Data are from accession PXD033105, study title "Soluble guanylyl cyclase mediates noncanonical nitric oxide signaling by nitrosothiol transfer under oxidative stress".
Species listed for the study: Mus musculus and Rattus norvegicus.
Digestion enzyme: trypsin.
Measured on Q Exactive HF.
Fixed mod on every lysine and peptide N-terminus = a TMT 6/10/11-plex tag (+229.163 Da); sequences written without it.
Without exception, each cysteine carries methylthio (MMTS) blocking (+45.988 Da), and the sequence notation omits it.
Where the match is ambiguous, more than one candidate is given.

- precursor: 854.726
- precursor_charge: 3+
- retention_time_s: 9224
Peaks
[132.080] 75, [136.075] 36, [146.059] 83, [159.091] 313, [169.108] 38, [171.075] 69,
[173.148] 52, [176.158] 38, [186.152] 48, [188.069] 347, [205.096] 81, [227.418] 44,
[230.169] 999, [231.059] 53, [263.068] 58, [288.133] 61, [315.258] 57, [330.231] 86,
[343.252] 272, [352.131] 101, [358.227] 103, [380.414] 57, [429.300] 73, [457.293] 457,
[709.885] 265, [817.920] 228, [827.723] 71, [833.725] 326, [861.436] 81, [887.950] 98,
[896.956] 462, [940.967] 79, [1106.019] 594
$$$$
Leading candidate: LNPYKNDDTDSASTDDM(ox)W, probable
PTMs: oxidation on M17; Molecular formula: C103[13C]8H166N24[15N]2O41S; Observed mass: 2561.156 Da
Fragment assignments:
m/z 136.075: immonium Y
m/z 159.091: immonium W
m/z 205.096: y1
m/z 230.169: tag ion
m/z 231.059: internal DD
m/z 263.068: internal DM(ox)
m/z 288.133: y2-CH4SO
m/z 315.258: a1
m/z 343.252: b1
m/z 352.131: y2
m/z 429.300: a2
m/z 457.293: b2
m/z 709.885: b8++
m/z 817.920: b10++
m/z 861.436: b11++
m/z 887.950: b12-H2O++
m/z 896.956: b12++
m/z 1106.019: b16++